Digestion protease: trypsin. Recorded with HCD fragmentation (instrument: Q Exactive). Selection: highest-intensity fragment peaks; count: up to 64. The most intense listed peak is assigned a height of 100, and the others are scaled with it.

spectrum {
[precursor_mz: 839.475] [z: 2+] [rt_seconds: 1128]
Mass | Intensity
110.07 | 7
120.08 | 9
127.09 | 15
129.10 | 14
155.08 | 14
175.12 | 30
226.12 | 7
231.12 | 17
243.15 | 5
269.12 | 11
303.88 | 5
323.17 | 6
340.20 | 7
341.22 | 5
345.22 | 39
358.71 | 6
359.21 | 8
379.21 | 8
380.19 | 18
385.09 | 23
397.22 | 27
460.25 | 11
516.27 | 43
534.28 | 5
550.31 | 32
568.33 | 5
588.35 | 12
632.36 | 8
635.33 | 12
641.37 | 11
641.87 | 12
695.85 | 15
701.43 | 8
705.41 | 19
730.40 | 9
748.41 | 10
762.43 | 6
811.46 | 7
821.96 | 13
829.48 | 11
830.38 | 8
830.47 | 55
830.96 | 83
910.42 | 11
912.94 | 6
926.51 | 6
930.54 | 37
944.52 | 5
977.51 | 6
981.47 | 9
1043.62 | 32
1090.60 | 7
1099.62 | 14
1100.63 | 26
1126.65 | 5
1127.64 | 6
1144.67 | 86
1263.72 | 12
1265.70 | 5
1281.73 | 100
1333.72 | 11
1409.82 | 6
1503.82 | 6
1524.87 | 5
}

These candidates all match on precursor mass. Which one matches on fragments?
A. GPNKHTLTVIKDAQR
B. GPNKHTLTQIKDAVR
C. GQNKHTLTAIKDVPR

Choice B (GPNKHTLTQIKDAVR). Matched b and y ions stand at 17 for A, 24 for B and 2 for C.

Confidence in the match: confident
Fragment assignments: [(1281.73, "y11"), (1144.67, "y10"), (830.96, "p-NH3 2+"), (830.47, "p-H2O 2+"), (516.27, "b5-H2O"), (345.22, "y3"), (930.54, "y8"), (1043.62, "y9"), (175.12, "y1"), (397.22, "b4"), (705.41, "y12 2+"), (380.19, "b4-NH3"), (127.09, "a2"), (155.08, "b2"), (588.35, "y5"), (1263.72, "y11-H2O"), (635.33, "b6"), (641.87, "y11 2+ iso1"), (1333.72, "b12"), (641.37, "y11 2+"), (460.25, "y4"), (269.12, "b3"), (829.48, "y7"), (748.41, "b7"), (730.40, "b7-H2O"), (701.43, "y6"), (632.36, "y11-H2O 2+"), (379.21, "b4-H2O"), (1090.60, "b10"), (340.20, "int. PNK"), (110.07, "H immonium"), (1409.82, "y12"), (762.43, "y13 2+"), (1127.64, "y10-NH3"), (1503.82, "b14"), (977.51, "b9"), (243.15, "int. NK"), (534.28, "b5"), (1126.65, "y10-H2O")]